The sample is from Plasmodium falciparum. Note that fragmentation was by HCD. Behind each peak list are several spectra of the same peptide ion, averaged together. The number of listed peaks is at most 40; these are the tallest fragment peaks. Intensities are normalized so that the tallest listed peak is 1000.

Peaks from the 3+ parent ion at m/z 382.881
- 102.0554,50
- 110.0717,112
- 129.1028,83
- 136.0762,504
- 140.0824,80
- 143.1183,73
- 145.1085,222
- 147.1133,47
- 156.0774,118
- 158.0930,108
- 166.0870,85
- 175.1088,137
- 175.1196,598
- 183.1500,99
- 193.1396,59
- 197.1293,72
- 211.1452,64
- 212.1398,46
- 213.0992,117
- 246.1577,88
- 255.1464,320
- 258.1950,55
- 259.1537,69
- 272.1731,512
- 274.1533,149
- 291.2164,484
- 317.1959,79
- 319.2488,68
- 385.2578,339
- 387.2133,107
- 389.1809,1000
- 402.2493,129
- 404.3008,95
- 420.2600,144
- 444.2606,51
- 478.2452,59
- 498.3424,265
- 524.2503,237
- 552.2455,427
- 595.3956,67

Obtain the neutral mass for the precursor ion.
1145.621 Da, found by subtracting 1.00728 from the m/z and multiplying the difference by 3.

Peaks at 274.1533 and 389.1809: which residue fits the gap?
The interval measures 115.0276 and matches aspartate (D), residue mass 115.0269.

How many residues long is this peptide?
Residue count: 8.

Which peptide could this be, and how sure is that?
(+144.10)-EDYPLLPR
P(correct): 0.99

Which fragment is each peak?
- 175.12: y1 +R
- 272.17: y2 +P
- 385.26: y3 +L
- 498.34: y4 +L
- 595.40: y5 +P
- 274.15: b1 +(+144.10)-E
- 389.18: b2 +D
- 552.25: b3 +Y
- 158.09: y1-NH3
- 255.15: y2-NH3
- 246.16: a1
- 524.25: a3
- 183.15: PL-CO internal
- 211.15: PL internal
- 102.06: immonium E
- 136.08: immonium Y
- 145.11: intact tag

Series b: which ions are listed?
b1, b2 and b3.

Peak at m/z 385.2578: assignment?
m/z: 385.2578 | Ion: y3 | Description: the last 3 residues (LPR), charge 1+

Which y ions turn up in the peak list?
y1, y2, y3, y4 and y5.